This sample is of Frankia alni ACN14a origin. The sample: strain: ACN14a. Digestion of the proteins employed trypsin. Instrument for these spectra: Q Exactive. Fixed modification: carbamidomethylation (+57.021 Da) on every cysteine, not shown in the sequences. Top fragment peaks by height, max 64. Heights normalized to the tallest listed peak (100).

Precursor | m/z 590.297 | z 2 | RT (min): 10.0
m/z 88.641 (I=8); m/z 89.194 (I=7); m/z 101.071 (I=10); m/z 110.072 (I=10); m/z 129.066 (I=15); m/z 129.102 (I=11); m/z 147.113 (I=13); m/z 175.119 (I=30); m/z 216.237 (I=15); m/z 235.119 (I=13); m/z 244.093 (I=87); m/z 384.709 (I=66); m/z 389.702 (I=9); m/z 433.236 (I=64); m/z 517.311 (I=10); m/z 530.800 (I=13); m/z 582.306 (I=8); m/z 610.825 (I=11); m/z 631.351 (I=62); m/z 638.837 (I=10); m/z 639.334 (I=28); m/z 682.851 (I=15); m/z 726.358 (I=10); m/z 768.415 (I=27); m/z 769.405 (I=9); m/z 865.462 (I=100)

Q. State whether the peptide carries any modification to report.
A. Modifications to report: none.

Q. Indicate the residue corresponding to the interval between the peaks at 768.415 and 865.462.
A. gap=97.047; residue=proline (P); residue mass=97.053

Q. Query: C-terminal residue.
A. Arginine (R).

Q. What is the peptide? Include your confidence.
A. GADAPHNAAVTR
ID confidence: 99%

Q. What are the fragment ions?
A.
  865.462 y8
  244.093 b3
  384.709 y7^2
  433.236 y8^2
  631.351 y6
  175.119 y1
  768.415 y7
  129.066 b2
  235.119 PH internal
  101.071 a2
  110.072 imm(H)
  517.311 y5

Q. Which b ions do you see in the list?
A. b2 and b3.

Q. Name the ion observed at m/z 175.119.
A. The peak at m/z 175.119 is the ion y1, which here means the last residue (R), charge 1+.

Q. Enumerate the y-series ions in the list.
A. y1, y5, y6, y7 and y8.